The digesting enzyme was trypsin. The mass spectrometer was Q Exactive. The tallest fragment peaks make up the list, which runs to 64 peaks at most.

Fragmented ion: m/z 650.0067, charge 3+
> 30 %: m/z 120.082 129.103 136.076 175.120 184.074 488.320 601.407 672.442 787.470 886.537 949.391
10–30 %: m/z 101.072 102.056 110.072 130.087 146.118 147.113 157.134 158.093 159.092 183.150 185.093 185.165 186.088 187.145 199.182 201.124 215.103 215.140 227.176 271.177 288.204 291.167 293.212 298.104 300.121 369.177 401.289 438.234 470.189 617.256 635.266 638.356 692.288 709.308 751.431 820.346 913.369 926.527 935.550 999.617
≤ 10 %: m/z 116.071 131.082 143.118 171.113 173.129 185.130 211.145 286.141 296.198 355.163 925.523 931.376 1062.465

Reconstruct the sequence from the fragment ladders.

The neutral mass of the precursor (m/z 650.0067, 3+) is 1946.998 Da.

y series | from C-terminus | start H2O + H+ (19.018):
y1 175.120: +156.102 = R
y2 288.204: +113.084 = L/I
y3 401.289: +113.085 = L/I
y4 488.320: +87.031 = S
y5 601.407: +113.087 = L/I
y6 672.442: +71.035 = A
y7 787.470: +115.028 = D
y8 886.537: +99.067 = V
y9 999.617: +113.080 = L/I
Beyond the last y ion, up to the whole peptide (MH+): 948.39 = a stretch of undetermined residues

From a start of one proton (1.007), the b ions read from the N-terminal end:
b(n) 300.121: +299.114 = a stretch of undetermined residues
b(n) 635.266: +335.145 = a stretch of undetermined residues
b(n) 692.288: +57.022 = G
b(n) 820.346: +128.058 = Q
b(n) 949.391: +129.045 = E
b(n) 1062.465: +113.074 = L/I

Combined: [299.114][335.145]GQELVDALSLLR. These steps give only the mass of each gap. Each L may be isoleucine.

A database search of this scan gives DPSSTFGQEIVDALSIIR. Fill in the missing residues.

DPS weighs 299.112, for the gap of 299.114.
STF weighs 335.148, for the gap of 335.145.
Calculated mass 1946.995 Da; observed 1946.998 Da.

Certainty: 0.99
Matched peaks: 101.07 Imm-Q, 102.06 Imm-E, 120.08 Imm-F, 157.13 int. AL-CO, 158.09 y1-NH3, 173.13 int. LS-CO, 175.12 y1, 185.09 a2, 185.13 int. AL, 186.09 int. GQ, 199.18 int. II-CO, 201.12 int. LS, 215.10 int. VD, 227.18 int. II, 271.18 y2-NH3, 286.14 int. VDA, 288.20 y2, 300.12 b3, 401.29 y3, 470.19 b5-H2O, 488.32 y4, 601.41 y5, 617.26 b6-H2O, 635.27 b6, 672.44 y6, 692.29 b7, 787.47 y7, 820.35 b8, 886.54 y8, 931.38 b9-H2O, 949.39 b9, 999.62 y9, 1062.47 b10